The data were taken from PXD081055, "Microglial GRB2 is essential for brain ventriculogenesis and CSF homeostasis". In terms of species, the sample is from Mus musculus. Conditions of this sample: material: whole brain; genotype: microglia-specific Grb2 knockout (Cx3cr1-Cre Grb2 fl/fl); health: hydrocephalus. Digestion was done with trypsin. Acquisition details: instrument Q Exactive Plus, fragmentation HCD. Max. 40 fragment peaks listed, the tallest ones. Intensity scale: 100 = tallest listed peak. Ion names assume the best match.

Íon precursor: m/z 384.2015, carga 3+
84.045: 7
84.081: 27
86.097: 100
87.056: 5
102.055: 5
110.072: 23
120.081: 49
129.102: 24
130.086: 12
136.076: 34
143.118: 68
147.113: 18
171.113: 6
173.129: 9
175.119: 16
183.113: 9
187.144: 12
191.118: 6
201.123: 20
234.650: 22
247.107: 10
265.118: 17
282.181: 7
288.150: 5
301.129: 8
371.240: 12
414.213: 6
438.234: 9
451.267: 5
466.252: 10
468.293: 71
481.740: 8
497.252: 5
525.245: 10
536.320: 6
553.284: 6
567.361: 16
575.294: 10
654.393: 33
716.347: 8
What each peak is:
| m/z | ion |
|---|---|
| 147.113 | y1+ +K |
| 438.234 | y3+ +YQ |
| 575.294 | y4+ +H |
| 288.150 | y4++ |
| 171.113 | b2+ +GI |
| 129.102 | y1-H2O+ |
| 130.086 | y1-NH3+ |
| 481.740 | y7-H2O++ |
| 143.118 | a2+ |
| 414.213 | internal-YLH |
| 84.045 | Imm-E-H2O |
| 84.081 | Imm-K-NH3 |
| 86.097 | Imm-L/I |
| 102.055 | Imm-E |
| 110.072 | Imm-H |
| 136.076 | Imm-Y |
Peptide call: GIEYLHYQK (prob. 0.98)
Modifications: none
Formula: C54H79N13O15
Calculated mass: 1149.5819 Da
Mass error: +0.7 ppm
Share of listed intensity explained: 49%
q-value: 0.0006
Protein match: Calcium/calmodulin-dependent protein kinase kinase 2 (Camkk2, Q8C078)
Residues: 299-307
Residues whose order the peaks leave open: G1-I2, E3-L5, Y7-Q8
Likely also present: ISVPPVR (2+), giving y1+ 175.119, b2+ 201.123, y3+ 371.240, y4+ 468.293, y5+ 567.361, y6+ 654.393